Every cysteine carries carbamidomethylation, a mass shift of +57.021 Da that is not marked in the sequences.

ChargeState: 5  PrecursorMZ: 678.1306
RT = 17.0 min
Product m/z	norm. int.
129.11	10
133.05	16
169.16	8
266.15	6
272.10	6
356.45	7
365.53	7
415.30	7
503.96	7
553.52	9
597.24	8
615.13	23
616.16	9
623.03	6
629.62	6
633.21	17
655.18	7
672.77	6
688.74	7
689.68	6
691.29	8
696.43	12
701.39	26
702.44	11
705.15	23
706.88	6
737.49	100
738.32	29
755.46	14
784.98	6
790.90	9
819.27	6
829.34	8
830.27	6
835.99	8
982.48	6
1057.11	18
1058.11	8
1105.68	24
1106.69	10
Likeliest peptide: QCVSASPVSTCPPELMNHPEAQHKPGTVVTK (prob. 90%)
Theoretical neutral mass: 3385.6217 Da | Precursor error: -1.5 ppm | Cleavages seen: 7 of 30 | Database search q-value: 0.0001 | Precursor neutral mass: 3385.617 Da
Interpreted peaks: [(129.11, "y_1-H2O"), (272.10, "b_2-NH3"), (615.13, "b_6-H2O"), (616.16, "b_6-H2O isotope"), (633.21, "b_6"), (672.77, "y_18(3+)"), (696.43, "y_13(2+)"), (701.39, "y_7"), (702.44, "y_7 isotope"), (705.15, "y_19(3+)"), (737.49, "y_20(3+)"), (790.90, "y_21(3+)"), (1057.11, "y_19(2+)"), (1105.68, "y_20(2+)")]

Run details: Species listed for the study: Drosophila melanogaster and Homo sapiens. Sample conditions: strain: S2. Peptides were generated by digestion with trypsin. Which instrument? Orbitrap Fusion. Fragment masses are of low resolution, good to about 0.5 m/z.